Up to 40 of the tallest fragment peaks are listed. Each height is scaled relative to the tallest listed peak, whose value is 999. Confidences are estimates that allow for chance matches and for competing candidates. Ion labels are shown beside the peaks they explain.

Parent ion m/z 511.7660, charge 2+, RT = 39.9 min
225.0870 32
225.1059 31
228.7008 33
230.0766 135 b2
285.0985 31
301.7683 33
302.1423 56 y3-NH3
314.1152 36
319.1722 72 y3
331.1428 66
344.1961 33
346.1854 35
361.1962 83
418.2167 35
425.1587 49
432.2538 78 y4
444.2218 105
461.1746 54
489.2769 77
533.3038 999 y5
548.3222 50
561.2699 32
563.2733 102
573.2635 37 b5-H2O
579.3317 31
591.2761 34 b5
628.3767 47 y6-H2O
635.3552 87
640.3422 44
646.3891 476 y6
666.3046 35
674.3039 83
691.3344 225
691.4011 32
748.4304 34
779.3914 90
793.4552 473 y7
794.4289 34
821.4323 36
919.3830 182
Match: (cam)-GDFITIGSR (prob. 0.70); none of these (prob. 0.30)
Neutral mass: 1021.517 Da

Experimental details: The analysed material came from Homo sapiens. The enzyme used for digestion was trypsin.